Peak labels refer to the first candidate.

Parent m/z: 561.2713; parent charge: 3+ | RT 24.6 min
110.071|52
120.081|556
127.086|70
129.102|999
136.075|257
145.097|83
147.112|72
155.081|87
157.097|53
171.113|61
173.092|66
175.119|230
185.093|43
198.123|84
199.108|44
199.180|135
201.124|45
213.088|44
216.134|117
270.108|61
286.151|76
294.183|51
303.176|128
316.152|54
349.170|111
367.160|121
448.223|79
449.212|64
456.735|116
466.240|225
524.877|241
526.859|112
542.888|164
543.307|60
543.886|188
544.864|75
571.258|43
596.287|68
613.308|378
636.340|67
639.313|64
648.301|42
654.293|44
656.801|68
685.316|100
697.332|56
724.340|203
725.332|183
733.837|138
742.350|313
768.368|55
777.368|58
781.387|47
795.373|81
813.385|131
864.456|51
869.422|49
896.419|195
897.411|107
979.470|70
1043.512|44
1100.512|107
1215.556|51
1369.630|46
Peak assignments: 175.119 is y1 +R, 303.176 is y2 +Q, 466.240 is y3 +Y, 613.308 is y4 +F, 742.350 is y5 +E, 813.385 is y6 +A, 896.419 is y7 +T(-18.01), 1043.512 is y8 +F, 1100.512 is y9 +G, 1215.556 is y10 +D, 656.801 is y11²⁺ +P, 1369.630 is y12 +G, 685.316 is y12²⁺, 733.837 is y13²⁺ +P, 777.368 is y14²⁺ +S, 216.134 is b2 +KS, 157.097 is b3²⁺ +P, 639.313 is b7, 869.422 is b9 +FT(-18.01), 286.151 is y2-NH3, 449.212 is y3-NH3, 596.287 is y4-NH3, 724.340 is y5-H2O, 725.332 is y5-NH3, 795.373 is y6-H2O, 198.123 is b2-H2O, 199.108 is b2-NH3, 768.368 is b8-H2O, 127.086 is PG-CO internal, 155.081 is PG internal, 185.093 is SP internal, 213.088 is PD internal, 270.108 is GPD internal, 367.160 is PGPD internal, 120.081 is F immonium, 136.075 is Y immonium
Hits:
* KSPGPDGFT(-18.01)AEFYQR - 0.85
Elemental formula: C77H108N20O23; Explained intensity: 58%; Organism: Homo sapiens

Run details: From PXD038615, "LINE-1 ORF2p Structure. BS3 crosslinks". This sample is of Homo sapiens origin. Protein cleavage by trypsin. Instrument: Orbitrap Exploris 480 (fragmentation by HCD).